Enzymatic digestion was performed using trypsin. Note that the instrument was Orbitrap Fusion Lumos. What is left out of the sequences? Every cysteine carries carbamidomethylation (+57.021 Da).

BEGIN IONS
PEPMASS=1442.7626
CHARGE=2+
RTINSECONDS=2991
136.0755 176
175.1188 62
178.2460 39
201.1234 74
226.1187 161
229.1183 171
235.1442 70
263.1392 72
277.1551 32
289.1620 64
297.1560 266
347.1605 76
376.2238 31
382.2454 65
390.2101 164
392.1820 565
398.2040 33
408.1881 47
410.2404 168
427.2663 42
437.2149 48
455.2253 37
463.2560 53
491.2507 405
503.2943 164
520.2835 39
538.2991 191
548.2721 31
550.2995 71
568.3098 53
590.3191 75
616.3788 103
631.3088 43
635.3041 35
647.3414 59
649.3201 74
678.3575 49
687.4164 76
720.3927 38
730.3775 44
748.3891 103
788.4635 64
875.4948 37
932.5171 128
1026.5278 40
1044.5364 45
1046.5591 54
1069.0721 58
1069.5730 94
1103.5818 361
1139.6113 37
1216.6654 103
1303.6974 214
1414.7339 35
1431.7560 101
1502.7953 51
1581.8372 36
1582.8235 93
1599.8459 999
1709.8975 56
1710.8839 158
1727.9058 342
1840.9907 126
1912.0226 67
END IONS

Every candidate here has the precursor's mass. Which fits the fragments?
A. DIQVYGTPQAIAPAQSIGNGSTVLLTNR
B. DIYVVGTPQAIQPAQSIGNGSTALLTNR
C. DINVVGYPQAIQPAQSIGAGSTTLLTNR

DIYVVGTPQAIQPAQSIGNGSTALLTNR, listed as B.

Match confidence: confident, 99%
Peak identities:
ion	m/z
imm. Y	136.08
y1	175.12
a2	201.12
internal PQ	226.12
b2	229.12
internal YV-CO	235.14
internal YV	263.14
internal IY	277.16
y2	289.16
internal PQA	297.16
internal IYV	376.22
y3	390.21
b3	392.18
internal TPQA	398.20
internal PQAI	410.24
a4	463.26
b4	491.25
y4	503.29
internal PQAIQ	538.30
b5	590.32
y5	616.38
b6	647.34
y6	687.42
a7	720.39
b7-H2O	730.38
b7	748.39
y7	788.46
y8	875.49
y9	932.52
b10-H2O	1026.53
b10	1044.54
y10	1046.56
y21(2+)	1069.07
y21(2+) 13C	1069.57
y11	1103.58
b11-H2O	1139.61
y12	1216.67
y13	1303.70
y14-NH3	1414.73
y14	1431.76
y15	1502.80
b15	1581.84
y16-NH3	1582.82
y16	1599.85
y17-H2O	1709.90
y17-NH3	1710.88
y17	1727.91
y18	1840.99
y19	1912.02